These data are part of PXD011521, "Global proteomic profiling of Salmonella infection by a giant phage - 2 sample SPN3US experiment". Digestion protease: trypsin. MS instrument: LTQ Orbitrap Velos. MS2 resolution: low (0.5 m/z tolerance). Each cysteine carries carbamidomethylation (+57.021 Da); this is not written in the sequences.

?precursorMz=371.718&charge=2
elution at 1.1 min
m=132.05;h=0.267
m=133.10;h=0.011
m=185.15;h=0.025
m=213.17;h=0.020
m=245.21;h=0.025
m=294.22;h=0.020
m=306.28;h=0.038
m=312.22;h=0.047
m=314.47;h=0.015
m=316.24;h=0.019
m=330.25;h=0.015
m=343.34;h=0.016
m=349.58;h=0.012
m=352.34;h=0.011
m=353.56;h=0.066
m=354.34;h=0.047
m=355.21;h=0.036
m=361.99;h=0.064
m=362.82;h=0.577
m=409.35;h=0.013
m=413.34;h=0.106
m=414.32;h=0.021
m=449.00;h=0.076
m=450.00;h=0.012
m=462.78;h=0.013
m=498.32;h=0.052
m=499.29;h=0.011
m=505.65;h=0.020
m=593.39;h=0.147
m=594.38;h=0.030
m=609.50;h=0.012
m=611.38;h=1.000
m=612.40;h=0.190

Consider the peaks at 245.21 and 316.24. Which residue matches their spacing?
The gap amounts to 71.03; the matching residue is alanine (A) at residue mass 71.04.

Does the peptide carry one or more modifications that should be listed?
The answer is no.

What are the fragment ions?
y1 132.05, y2 245.21, y3 316.24, y4 413.34, b5 498.32, b6 611.38, b3-H2O 312.22, b6-H2O 593.39, precursor-H2O++ 362.82, y4 isotope 414.32, b5 isotope 499.29, b6 isotope 612.40

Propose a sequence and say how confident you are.
#1 ESIPAIL | 95%

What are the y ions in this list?
y1, y2, y3 and y4.